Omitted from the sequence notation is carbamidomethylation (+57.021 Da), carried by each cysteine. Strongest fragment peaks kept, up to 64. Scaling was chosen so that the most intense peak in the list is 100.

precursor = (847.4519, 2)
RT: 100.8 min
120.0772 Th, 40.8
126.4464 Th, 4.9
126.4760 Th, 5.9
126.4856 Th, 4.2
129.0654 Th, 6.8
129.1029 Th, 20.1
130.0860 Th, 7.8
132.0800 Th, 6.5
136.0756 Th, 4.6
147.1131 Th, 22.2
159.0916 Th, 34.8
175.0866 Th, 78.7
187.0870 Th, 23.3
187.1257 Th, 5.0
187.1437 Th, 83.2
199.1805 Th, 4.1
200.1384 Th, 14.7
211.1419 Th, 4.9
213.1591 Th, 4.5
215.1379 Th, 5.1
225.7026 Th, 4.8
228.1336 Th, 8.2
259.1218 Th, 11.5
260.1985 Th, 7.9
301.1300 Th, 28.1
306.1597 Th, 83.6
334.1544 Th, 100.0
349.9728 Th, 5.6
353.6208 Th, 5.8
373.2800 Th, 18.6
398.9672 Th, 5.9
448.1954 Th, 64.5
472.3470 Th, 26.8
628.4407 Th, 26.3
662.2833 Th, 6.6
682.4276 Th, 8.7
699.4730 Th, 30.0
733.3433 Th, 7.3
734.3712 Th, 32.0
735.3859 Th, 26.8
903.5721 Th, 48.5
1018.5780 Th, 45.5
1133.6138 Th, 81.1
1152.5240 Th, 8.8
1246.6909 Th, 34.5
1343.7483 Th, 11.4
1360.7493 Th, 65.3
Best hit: FWNLDDGFAGVVLLK (very high, 99%)
Modifications: none
Precursor error: +1.0 ppm
Intensity explained: 66%
Bonds covered: 11 of 14
Source protein: F-actin-capping protein subunit beta (SMACR_05175, A0A8S8ZTX3)
Protein's organism: Sordaria macrospora
Termini: one end was not made by the enzyme
Annotated peaks:
147.1131	y1
260.1985	y2
373.2800	y3
472.3470	y4
628.4407	y6
699.4730	y7
903.5721	y9
1018.5780	y10
1133.6138	y11
1246.6909	y12
1360.7493	y13
334.1544	b2
448.1954	b3
129.1029	y1-H2O
130.0860	y1-NH3
306.1597	a2
129.0654	int. AG
200.1384	int. NL-CO
213.1591	int. VL
228.1336	int. NL
301.1300	int. WN
159.0916	imm(W)

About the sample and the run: The biological material was derived from Sordaria macrospora. Recorded for this sample: strain: R19027 (wild type); genotype: wild type; genome: PRJNA391581; material: mycelium; time: 7 days; medium: BMM liquid medium; method: trypsin digestion, pH 8. Proteolytic enzyme: trypsin.